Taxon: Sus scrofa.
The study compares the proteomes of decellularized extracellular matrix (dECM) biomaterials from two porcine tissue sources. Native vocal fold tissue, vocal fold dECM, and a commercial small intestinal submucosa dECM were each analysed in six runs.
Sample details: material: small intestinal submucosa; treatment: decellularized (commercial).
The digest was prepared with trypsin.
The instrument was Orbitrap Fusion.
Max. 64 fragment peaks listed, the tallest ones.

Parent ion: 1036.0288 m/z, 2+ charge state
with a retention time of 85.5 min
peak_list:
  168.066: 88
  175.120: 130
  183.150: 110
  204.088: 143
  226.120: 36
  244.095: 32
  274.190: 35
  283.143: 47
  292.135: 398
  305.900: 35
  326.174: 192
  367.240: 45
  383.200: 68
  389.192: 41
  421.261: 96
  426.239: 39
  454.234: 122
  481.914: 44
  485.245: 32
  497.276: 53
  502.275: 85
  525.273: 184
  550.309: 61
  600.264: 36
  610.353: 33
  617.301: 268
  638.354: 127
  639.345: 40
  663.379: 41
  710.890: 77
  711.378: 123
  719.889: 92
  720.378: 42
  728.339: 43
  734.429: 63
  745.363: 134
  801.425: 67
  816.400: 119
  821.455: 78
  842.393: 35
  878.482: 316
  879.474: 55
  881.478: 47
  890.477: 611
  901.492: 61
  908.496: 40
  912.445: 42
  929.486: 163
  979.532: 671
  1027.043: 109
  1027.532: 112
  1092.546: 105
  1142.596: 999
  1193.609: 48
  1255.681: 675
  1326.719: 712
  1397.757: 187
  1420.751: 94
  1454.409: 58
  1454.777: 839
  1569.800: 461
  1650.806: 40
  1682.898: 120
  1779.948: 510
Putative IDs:
  M[Dioxidation]KPLDGAALYTGSALEFVR: 80%
Measured neutral mass: 2070.043 Da
Peaks accounted for: 1142.596 y10, 1454.777 y14, 1326.719 y12, 1255.681 y11, 979.532 y9, 890.477 y17²⁺, 1779.948 y17, 1569.800 y15, 292.135 b2, 878.482 y8, 617.301 b5, 326.174 internal-PLD, 1397.757 y13, 525.273 internal-PLDGAA, 929.486 b9, 745.363 b7, 175.120 y1, 454.234 internal-PLDGA, 1682.898 y16, 816.400 b8, 1027.532 precursor-NH3²⁺, 1027.043 precursor-H2O²⁺, 1092.546 b10, 421.261 y3, 502.275 b4, 821.455 y7, 734.429 y6, 550.309 y4, 901.492 a9, 1193.609 b11, 881.478 y17-H2O²⁺, 728.339 b7-NH3, 389.192 b3, 1650.806 b16, 274.190 y2, 244.095 internal-DGA, 485.245 b4-NH3